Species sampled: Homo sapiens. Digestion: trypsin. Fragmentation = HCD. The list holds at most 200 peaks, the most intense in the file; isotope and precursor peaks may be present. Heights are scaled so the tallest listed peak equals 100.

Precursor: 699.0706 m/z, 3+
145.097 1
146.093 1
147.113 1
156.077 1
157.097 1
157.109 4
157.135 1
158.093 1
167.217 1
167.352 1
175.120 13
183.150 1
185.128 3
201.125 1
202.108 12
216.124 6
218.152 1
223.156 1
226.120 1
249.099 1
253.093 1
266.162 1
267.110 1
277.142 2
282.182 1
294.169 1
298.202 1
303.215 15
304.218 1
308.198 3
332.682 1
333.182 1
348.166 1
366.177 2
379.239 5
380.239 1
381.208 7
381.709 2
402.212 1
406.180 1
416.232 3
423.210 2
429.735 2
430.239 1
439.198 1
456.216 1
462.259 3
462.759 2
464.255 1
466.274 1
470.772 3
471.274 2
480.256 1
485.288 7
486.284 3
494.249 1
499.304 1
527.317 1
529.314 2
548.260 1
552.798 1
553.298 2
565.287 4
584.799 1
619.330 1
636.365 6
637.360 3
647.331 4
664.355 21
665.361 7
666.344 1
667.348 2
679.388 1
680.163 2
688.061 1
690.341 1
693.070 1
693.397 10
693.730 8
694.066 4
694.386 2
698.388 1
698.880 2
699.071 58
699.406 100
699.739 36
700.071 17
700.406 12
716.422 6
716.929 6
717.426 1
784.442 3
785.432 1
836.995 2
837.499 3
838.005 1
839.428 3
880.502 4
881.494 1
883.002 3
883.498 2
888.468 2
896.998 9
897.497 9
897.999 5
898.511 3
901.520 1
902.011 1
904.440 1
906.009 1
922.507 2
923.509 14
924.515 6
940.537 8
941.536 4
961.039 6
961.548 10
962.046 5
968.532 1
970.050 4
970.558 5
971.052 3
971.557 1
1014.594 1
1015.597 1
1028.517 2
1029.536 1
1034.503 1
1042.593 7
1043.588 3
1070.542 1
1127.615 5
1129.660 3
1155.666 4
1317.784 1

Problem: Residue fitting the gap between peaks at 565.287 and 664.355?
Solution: For a gap of 99.068, the match is valine (V), with residue mass 99.068.

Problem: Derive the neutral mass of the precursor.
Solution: Evaluating 3 × (m/z − 1.00728) gives 2094.190 Da.

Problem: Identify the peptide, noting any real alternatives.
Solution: RHEAAVPPLAIPSARPEKR 99%

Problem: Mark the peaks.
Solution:
m/z 157.109: y1-H2O
m/z 157.135: int LA-CO
m/z 158.093: y1-NH3
m/z 175.120: y1
m/z 185.128: int LA
m/z 249.099: int HE-H2O
m/z 267.110: int HE
m/z 277.142: b2-NH3
m/z 282.182: int PLA
m/z 294.169: b2
m/z 303.215: y2
m/z 304.218: y2 iso1
m/z 308.198: int PPL
m/z 332.682: b6++
m/z 333.182: b6++ iso1
m/z 381.208: b7++
m/z 381.709: b7++ iso1
m/z 423.210: b3
m/z 429.735: b8++
m/z 430.239: b8++ iso1
m/z 462.259: y8-NH3++
m/z 462.759: y8-NH3++ iso1
m/z 470.772: y8++
m/z 471.274: y8++ iso1
m/z 494.249: b4
m/z 527.317: y9++
m/z 529.314: y4
m/z 548.260: b5-NH3
m/z 565.287: b5
m/z 636.365: a6
m/z 647.331: b6-NH3
m/z 664.355: b6
m/z 665.361: b6 iso1
m/z 693.070: p-H2O+++
m/z 693.397: p-NH3+++
m/z 693.730: p-NH3+++ iso1
m/z 694.066: p-NH3+++ iso2
m/z 699.071: p+++
m/z 699.406: p+++ iso1
m/z 699.739: p+++ iso2
m/z 700.071: p+++ iso3
m/z 716.422: y13++
m/z 716.929: y13++ iso1
m/z 717.426: y13++ iso2
m/z 836.995: y16++
m/z 837.499: y16++ iso1
m/z 838.005: y16++ iso2
m/z 896.998: b17++
m/z 897.497: b17++ iso1
m/z 897.999: b17++ iso2
m/z 901.520: y17++
m/z 923.509: y8-NH3
m/z 924.515: y8-NH3 iso1
m/z 940.537: y8
m/z 941.536: y8 iso1
m/z 961.039: b18++
m/z 961.548: b18++ iso1
m/z 962.046: b18++ iso2
m/z 970.050: y18++
m/z 970.558: y18++ iso1
m/z 971.052: y18++ iso2
m/z 971.557: y18++ iso3
m/z 1014.594: a10
m/z 1015.597: a10 iso1
m/z 1042.593: b10
m/z 1043.588: b10 iso1
m/z 1155.666: b11